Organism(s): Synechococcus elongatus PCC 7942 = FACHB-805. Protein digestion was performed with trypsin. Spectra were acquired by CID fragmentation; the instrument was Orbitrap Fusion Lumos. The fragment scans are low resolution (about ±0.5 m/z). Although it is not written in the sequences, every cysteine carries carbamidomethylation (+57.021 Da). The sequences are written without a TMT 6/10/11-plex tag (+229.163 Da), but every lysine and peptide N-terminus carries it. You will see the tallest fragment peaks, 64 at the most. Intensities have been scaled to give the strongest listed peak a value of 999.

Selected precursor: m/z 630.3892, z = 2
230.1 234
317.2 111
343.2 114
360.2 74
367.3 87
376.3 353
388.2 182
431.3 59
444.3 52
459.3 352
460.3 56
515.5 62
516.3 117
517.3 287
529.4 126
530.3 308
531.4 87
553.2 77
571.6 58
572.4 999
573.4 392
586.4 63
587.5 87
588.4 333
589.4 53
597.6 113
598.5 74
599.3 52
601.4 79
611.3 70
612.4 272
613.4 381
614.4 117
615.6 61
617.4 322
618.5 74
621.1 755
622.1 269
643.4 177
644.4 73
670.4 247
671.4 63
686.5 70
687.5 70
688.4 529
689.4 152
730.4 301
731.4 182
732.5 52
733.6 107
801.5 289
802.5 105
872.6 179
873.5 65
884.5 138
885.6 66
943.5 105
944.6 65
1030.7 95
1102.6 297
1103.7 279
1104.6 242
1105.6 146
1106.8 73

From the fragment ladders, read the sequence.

Taking the precursor at m/z 630.3892 with its charge of 2+, we get a neutral mass of 1258.764 Da.

y-ion series, C-terminus onward, starting at 19.018 (water plus a proton):
y1 376.3: +357.3 = K(+229.16)
y3 572.4: +196.1 = a gap consistent with P + V
y4 643.4: +71.0 = A
y5 730.4: +87.0 = S
y6 801.5: +71.1 = A
y7 872.6: +71.1 = A
y8 943.5: +70.9 = A
What remains between the final y ion and the whole peptide (MH+)? 316.3 = S with the terminal +229.16

b fragments, read from the N-terminus, starting with one proton (1.007):
b1 317.2: +316.2 = S with the terminal +229.16
b2 388.2: +71.0 = A
b3 459.3: +71.1 = A
b4 530.3: +71.0 = A
b5 617.4: +87.1 = S
b6 688.4: +71.0 = A
b8 884.5: +196.1 = a gap consistent with P + V
Between the last b ion and the whole peptide (MH+ - H2O): 357.3 = K(+229.16)

Together the steps give SAAASA{196.1}K, with each open stretch written as its mass.

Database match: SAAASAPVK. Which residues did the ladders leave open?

PV weighs 196.121, for the gap of 196.1.
Total: 1258.765 Da calculated, 1258.764 Da from the precursor.

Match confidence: secure
Fragment matches: 376.3 (y1 +K) | 572.4 (y3 +PV) | 643.4 (y4 +A) | 730.4 (y5 +S) | 801.5 (y6 +A) | 872.6 (y7 +A) | 943.5 (y8 +A) | 317.2 (b1 +S) | 388.2 (b2 +A) | 459.3 (b3 +A) | 530.3 (b4 +A) | 617.4 (b5 +S) | 688.4 (b6 +A) | 884.5 (b8 +PV) | 670.4 (b6-H2O) | 360.2 (a2) | 431.3 (a3) | 621.1 (parent-H2O(2+)) | 460.3 (b3 13C) | 531.4 (b4 13C) | 573.4 (y3 13C) | 618.5 (b5 13C) | 644.4 (y4 13C) | 671.4 (b6-H2O 13C) | 689.4 (b6 13C) | 731.4 (y5 13C) | 802.5 (y6 13C) | 873.5 (y7 13C) | 885.6 (b8 13C) | 944.6 (y8 13C)